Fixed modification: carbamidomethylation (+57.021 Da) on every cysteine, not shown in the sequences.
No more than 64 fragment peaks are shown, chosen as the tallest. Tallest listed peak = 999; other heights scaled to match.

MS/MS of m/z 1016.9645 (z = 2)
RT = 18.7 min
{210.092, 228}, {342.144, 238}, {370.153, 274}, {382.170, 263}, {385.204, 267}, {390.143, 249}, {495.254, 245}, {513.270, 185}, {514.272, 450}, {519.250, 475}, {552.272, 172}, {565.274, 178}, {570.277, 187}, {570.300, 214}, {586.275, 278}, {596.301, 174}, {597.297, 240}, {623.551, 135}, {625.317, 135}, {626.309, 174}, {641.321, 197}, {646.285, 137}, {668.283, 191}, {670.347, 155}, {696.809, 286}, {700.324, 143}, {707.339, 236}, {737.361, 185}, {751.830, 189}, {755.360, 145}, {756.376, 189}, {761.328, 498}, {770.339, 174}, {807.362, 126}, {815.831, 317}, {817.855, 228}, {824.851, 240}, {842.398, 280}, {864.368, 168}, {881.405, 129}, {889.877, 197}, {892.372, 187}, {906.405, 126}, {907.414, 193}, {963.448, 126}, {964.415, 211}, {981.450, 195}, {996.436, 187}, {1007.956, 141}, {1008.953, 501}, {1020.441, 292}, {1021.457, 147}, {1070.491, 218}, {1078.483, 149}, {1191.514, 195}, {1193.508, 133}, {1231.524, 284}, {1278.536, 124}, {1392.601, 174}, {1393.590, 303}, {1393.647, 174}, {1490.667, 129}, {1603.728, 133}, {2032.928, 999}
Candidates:
  AALEQGAGGSGGGGGGGSWSDAAR (secure, 99%)
Molecular formula: C81H125N29O33
Monoisotopic mass: 2031.8995 Da
Precursor error: +7.4 ppm
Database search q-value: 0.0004
Protein: Metaxin (CHLRE_03g177900v5, A0A2K3DXJ3)
Species: Chlamydomonas reinhardtii
Precursor neutral mass: 2031.914 Da
Ion assignments: 519.250 (y5), 906.405 (y9), 1020.441 (y11), 1191.514 (y14), 1278.536 (y15), 668.283 (y16(2+)), 1392.601 (y17), 696.809 (y17(2+)), 824.851 (y20(2+)), 981.450 (y23(2+)), 385.204 (b4), 513.270 (b5), 570.277 (b6), 641.321 (b7), 755.360 (b9), 842.398 (b10), 1070.491 (b14), 751.830 (y19-18(2+)), 495.254 (b5-18), 552.272 (b6-18), 737.361 (b9-18), 881.405 (b11-18), 996.436 (b13-17), 1007.956 (p-18(2+))

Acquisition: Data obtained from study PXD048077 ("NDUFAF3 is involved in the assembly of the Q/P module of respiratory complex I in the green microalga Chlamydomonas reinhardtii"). In terms of species, the sample is from Chlamydomonas reinhardtii. The study asks how mitochondrial complex I, including the ferredoxin bridge and carbonic anhydrase domain, is assembled in Chlamydomonas reinhardtii, focusing on the assembly factor NDUFAF3. Mitochondria from a strain with C-terminally 3xFLAG-tagged NDUFAF3 were used for anti-FLAG immunoprecipitations, compared with wild-type mitochondria. Protein G immunoprecipitations with or without TYKY antibodies were also run, and interacting proteins were identified by mass spectrometry. Sample conditions: material: purified mitochondria; extract: immunoprecipitation eluate. The enzyme used for digestion was trypsin. Instrument of acquisition: Q Exactive.